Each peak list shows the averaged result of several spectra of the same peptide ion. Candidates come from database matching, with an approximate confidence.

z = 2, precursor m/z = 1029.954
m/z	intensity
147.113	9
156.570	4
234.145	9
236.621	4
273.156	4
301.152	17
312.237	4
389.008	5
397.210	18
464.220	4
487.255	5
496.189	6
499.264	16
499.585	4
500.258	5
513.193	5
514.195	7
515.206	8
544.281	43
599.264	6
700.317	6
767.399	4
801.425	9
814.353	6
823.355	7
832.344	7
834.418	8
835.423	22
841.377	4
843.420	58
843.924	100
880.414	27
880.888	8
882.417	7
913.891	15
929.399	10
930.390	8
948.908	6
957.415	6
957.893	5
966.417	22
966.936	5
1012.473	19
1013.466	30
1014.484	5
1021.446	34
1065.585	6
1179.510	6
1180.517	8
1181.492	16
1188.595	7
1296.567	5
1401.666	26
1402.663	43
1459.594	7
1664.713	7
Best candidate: KGN[Deamidated]TSLYDHNNNTSDYSK
Certainty: 0.90
Chemical formula: C85H127N25O35
Taxon: Escherichia coli
Residues the ladder does not order: K1-N3, T4-D8, H9-N11, S14-D15
Fragment matches: y1 at 147.11; y2 at 234.15; a3 at 273.16; b3 at 301.15; y3 at 397.21; y5 at 599.26; y6 at 700.32; y7 at 814.35; b15-NH3 2+ at 823.36; b8 at 880.41; precursor-NH3 2+ at 1021.45; y10 at 1179.51; y10 isotope at 1180.52

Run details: Taxon: Escherichia coli. Fragmentation was done with HCD.